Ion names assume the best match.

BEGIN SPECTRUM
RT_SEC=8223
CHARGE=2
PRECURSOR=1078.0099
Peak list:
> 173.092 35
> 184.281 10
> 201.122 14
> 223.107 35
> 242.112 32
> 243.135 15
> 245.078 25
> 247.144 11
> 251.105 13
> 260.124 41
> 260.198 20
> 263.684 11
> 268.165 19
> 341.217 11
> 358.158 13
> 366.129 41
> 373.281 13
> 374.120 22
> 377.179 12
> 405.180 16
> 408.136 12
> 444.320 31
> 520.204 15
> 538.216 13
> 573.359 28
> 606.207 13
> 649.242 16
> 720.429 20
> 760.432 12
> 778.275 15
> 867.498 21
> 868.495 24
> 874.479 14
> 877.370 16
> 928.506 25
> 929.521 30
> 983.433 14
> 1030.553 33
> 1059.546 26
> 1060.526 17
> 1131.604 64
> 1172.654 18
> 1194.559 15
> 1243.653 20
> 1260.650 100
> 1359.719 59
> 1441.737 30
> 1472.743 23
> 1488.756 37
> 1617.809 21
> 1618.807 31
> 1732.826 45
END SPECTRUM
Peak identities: y10 (1260.650); y9 (1131.604); y11 (1359.719); y14 (1732.826); b3 (260.124); int(SYD) (366.129); y12 (1488.756); b2 (173.092); y8 (1030.553); b3-H2O (242.112); y4 (444.320); y13 13C (1618.807); y5 (573.359); int(DE) (245.078); y7 13C (868.495); int(DEE) (374.120); y7 (867.498); y13 (1617.809); y6 (720.429); y2 (260.198); b4-H2O (405.180); b6-H2O (649.242); b8-H2O (877.370); b7-H2O (778.275); b5-H2O (520.204); b5 (538.216); y3 (373.281); int(EEV) (358.158)
Leading candidate: TASYDEEVETYFFEALLK 99%
Mods: none | Elemental formula: C100H143N19O34 | Calculated monoisotopic mass: 2154.0045 Da | Explained intensity: 67% | Bonds covered: 15 of 17 | Observed mass: 2154.005 Da

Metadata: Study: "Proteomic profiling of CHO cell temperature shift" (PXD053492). The sample material stems from Cricetulus griseus. Sample conditions: strain: CHO-K1 (monoclonal antibody producing); material: cells; medium: SFM-II; treatment: 37 °C (no shift). The digestion used trypsin. Fragmentation: HCD; instrument: Orbitrap Eclipse.